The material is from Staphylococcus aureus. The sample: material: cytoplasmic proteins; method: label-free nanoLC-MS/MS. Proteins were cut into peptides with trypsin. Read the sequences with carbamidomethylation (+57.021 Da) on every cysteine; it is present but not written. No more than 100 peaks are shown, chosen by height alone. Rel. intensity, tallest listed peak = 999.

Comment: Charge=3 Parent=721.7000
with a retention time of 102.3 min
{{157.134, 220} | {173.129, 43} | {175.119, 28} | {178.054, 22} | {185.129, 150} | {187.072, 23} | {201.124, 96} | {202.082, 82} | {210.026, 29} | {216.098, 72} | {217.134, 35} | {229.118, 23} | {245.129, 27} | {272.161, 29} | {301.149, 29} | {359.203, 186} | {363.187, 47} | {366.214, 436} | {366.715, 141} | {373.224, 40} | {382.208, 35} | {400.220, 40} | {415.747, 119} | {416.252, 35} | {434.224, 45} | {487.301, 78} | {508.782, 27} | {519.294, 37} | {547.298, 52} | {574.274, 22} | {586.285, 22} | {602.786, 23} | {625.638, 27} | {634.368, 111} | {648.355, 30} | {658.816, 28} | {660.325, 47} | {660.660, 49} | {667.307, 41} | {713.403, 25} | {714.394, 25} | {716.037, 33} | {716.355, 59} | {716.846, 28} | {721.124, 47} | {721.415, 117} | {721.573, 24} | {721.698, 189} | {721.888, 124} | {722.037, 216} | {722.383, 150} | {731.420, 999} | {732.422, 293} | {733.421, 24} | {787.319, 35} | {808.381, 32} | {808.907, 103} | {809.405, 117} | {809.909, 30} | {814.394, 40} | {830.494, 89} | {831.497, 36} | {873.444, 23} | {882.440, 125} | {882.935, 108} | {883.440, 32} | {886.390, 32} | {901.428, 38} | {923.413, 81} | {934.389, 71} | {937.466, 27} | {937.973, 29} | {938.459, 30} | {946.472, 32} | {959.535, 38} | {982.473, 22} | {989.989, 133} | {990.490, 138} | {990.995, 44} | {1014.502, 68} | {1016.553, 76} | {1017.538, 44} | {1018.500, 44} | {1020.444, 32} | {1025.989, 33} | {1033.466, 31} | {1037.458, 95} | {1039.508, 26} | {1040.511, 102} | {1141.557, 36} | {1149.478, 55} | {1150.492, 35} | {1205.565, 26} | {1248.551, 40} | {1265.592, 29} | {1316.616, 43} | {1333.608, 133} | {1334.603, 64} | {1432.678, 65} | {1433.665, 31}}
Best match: ALSQFGKDGNEGEVPFKPSR (confidence 99%)
PTMs: none
Precursor error: +1.2 ppm
Explained intensity: 73%
Cleavages seen: 14 of 19
Protein: Aconitate hydratase A (acnA, P63433)
Residues the ladder does not order: A1-L2, G6-K7, D8-N10, P18-S19
Peaks accounted for: 157.13 a2 | 173.13 int LS-CO | 175.12 y1 | 185.13 b2 | 187.07 int EG | 201.12 int LS | 216.10 int SQ | 229.12 int EV | 245.13 y2-NH3 | 272.16 b3 | 301.15 int GKD | 359.20 y3 | 366.21 y6^2 | 366.72 y6^2 13C | 373.22 int PFK | 382.21 b4-H2O | 400.22 b4 | 415.75 y7^2 | 416.25 y7^2 13C | 487.30 y4 | 508.78 y9^2 | 574.27 b11^2 | 602.79 b12^2 | 634.37 y5 | 660.33 y18^3 | 660.66 y18^3 13C | 667.31 b13^2 | 713.40 y6-H2O | 714.39 b7-H2O | 716.36 y13^2 | 716.85 b14^2 | 721.70 p^3 | 722.04 p^3 13C | 731.42 y6 | 732.42 y6 13C | 733.42 y6 13C2 | 808.91 y15^2 | 809.41 y15^2 13C | 809.91 y15^2 13C2 | 830.49 y7 | 831.50 y7 13C | 873.44 y16-H2O^2 | 882.44 y16^2 | 882.94 y16^2 13C | 883.44 y16^2 13C2 | 937.47 y17-H2O^2 | 937.97 y17-H2O^2 13C | 946.47 y17^2 | 959.54 y8 | 989.99 y18^2 | 990.49 y18^2 13C | 991.00 y18^2 13C2 | 1016.55 y9 | 1018.50 b10 | 1333.61 b13 | 1334.60 b13 13C | 1432.68 b14